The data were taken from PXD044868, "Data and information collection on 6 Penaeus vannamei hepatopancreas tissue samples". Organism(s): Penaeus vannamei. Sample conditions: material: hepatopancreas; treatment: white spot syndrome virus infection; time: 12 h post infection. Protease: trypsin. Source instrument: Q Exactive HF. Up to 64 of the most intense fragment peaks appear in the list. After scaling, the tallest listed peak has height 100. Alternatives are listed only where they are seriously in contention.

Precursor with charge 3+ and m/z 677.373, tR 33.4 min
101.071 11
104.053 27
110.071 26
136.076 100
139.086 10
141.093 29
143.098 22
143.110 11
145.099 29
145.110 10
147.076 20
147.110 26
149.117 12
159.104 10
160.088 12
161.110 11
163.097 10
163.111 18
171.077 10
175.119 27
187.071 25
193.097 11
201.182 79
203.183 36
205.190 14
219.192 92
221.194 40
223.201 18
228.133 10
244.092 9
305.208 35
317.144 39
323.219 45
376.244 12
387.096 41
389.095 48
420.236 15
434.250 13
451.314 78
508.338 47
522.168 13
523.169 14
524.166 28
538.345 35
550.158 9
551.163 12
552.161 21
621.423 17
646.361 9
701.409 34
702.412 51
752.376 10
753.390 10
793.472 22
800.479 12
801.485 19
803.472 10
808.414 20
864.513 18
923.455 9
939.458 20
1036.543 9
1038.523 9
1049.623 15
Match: DK[iTRAQ8plex]EMMVQAGDLGK[iTRAQ8plex] (0.90)
Calculated monoisotopic mass: 2029.0798 Da
Intensity explained: 17%
Fragment annotation: 101.071 [Imm-Q] | 104.053 [Imm-M] | 451.314 [y1] | 508.338 [y2] | 621.423 [y3] | 793.472 [y5] | 808.414 [b4] | 864.513 [y6] | 939.458 [b5] | 1038.523 [b6]